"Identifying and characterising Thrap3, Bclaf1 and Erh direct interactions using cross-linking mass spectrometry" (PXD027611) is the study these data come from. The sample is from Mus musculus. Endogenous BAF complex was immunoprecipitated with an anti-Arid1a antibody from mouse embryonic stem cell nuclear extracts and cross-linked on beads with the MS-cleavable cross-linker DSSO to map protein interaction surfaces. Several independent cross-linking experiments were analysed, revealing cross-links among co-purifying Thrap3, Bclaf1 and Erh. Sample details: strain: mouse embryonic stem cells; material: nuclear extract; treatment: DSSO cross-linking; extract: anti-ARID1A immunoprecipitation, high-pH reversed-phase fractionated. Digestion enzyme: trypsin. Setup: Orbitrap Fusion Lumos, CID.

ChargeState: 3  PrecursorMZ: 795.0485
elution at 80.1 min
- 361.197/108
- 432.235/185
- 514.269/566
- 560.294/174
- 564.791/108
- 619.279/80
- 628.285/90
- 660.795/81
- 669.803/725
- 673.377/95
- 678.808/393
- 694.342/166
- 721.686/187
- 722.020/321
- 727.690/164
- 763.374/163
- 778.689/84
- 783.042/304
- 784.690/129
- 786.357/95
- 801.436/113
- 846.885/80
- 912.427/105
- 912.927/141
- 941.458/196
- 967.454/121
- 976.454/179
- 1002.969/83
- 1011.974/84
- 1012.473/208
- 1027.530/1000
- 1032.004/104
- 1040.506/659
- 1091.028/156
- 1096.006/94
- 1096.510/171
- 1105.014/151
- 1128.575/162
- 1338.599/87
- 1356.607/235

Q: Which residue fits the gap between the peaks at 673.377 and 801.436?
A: That is a gap of 128.059, so it matches glutamine (Q) (residue mass 128.059).

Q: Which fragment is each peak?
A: 361.197 is y2; 432.235 is y3; 514.269 is y8++; 560.294 is y4; 564.791 is y9++; 619.279 is b12-H2O++; 628.285 is b12++; 669.803 is b13-H2O++; 673.377 is y5; 678.808 is b13++; 727.690 is y19+++; 801.436 is y6; 846.885 is b16-H2O++; 912.427 is b17++; 912.927 is b17++ isotope; 941.458 is y16++; 967.454 is b18-H2O++; 976.454 is b18++; 1002.969 is b19-H2O++; 1011.974 is b19++; 1027.530 is y8; 1040.506 is y18++; 1091.028 is y19++; 1096.006 is b20-H2O++; 1096.510 is b20-NH3++; 1105.014 is b20++; 1128.575 is y9; 1338.599 is b13-H2O; 1356.607 is b13

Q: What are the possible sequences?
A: MATPTPGHIMSMTPEQLQAWR (firm, 99%)